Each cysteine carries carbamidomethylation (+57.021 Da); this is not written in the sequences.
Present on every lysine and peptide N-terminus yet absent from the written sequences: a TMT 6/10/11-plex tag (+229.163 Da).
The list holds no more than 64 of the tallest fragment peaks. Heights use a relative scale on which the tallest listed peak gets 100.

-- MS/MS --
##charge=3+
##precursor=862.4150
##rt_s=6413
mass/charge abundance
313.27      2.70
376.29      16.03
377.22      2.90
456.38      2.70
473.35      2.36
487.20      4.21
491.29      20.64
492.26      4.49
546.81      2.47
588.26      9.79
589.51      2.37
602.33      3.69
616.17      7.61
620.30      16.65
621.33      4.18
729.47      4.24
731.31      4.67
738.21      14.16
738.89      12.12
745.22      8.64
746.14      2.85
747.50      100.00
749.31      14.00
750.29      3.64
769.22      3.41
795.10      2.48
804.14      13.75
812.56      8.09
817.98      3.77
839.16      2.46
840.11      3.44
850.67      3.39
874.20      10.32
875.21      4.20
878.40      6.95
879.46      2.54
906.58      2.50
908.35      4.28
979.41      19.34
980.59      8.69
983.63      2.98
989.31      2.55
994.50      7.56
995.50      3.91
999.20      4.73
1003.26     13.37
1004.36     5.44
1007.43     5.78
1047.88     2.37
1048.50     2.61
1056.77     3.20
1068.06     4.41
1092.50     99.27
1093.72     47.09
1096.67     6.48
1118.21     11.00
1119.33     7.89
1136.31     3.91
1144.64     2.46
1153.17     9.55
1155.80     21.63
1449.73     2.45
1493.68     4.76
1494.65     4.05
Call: ILGS[Phospho]LDALPMEEEEEEDK
Confidence in the match: 99%
Chemical formula: C102[13C]8H180N21[15N]2O43PS
Error: -1.6 ppm
Share of listed intensity explained: 61%
Backbone bonds with an ion: 11 of 17
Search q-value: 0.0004
Precursor neutral mass: 2584.223 Da
Annotated peaks:
m/z 376.29: y1+
m/z 491.29: y2+
m/z 620.30: y3+
m/z 749.31: y4+
m/z 878.40: y5+
m/z 1007.43: y6+
m/z 1493.68: y10+
m/z 747.50: y10++
m/z 804.14: y11++
m/z 456.38: b2+
m/z 908.35: b6+
m/z 979.41: b7+
m/z 1092.50: b8+
m/z 1449.73: b11+
m/z 983.63: b15++
m/z 1047.88: b16++
m/z 602.33: y3-H2O+
m/z 731.31: y4-H2O+
m/z 738.21: y10-H2O++
m/z 994.50: b8-H3PO4+
m/z 377.22: y1+ 13C
m/z 492.26: y2+ 13C
m/z 621.33: y3+ 13C
m/z 750.29: y4+ 13C
m/z 879.46: y5+ 13C
m/z 980.59: b7+ 13C
m/z 995.50: b8-H3PO4+ 13C
m/z 1494.65: y10+ 13C

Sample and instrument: The sample was taken from Homo sapiens. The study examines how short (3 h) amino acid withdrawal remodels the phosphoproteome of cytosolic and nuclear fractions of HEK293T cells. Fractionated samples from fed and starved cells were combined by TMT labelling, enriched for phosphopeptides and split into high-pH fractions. Sample details: strain: HEK293T; material: cells; extract: phosphopeptide enrichment (Fe-NTA); fraction: 3. Proteolysis: trypsin. The mass spectrometer used was Orbitrap Fusion Lumos, with CID as the fragmentation method. Low-resolution MS/MS; allow 0.5 m/z on fragment masses.